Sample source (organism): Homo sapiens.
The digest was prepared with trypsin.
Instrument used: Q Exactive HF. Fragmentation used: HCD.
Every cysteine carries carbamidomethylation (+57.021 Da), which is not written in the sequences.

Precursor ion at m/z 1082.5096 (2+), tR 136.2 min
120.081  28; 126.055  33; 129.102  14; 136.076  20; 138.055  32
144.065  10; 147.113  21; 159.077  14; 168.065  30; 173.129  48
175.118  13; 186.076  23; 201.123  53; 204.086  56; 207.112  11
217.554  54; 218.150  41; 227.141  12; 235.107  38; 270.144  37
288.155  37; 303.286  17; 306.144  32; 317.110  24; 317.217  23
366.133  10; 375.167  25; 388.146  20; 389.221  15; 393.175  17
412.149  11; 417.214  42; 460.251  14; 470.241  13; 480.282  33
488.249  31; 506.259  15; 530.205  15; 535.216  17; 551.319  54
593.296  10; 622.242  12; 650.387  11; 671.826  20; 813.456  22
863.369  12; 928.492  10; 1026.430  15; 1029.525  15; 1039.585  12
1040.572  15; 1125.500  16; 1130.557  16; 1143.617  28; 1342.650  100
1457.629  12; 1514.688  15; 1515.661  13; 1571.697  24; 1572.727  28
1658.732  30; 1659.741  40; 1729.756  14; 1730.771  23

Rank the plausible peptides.
SISFASGGDPDTTDYVAYVAK
Confidence in the match: 99%

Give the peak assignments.
120.081  Imm-F
129.102  y1-H2O
136.076  Imm-Y
147.113  y1
159.077  internal-AS
173.129  a2
201.123  b2
207.112  internal-SF-CO
218.150  y2
235.107  internal-SF
270.144  b3-H2O
288.155  b3
306.144  internal-SFA
317.110  internal-SGGD
317.217  y3
393.175  internal-SFAS
417.214  b4-H2O
480.282  y4
488.249  b5-H2O
506.259  b5
530.205  internal-PDTTD
551.319  y5
593.296  b6
650.387  y6
671.826  y12^2+
813.456  y7
1029.525  y9
1342.650  y12
1514.688  y14

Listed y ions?
y1, y2, y3, y4, y5, y6, y7, y9, y12 and y14.

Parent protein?
SHC-transforming protein 3 (SHC3, Q92529), residues 252 to 272 (shared; other genes: 1).

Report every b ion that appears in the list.
b2, b3, b5 and b6.

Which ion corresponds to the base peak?
The peak at m/z 1342.650 comes from y12, that is, the last 12 residues (PDTTDYVAYVAK), charge 1+.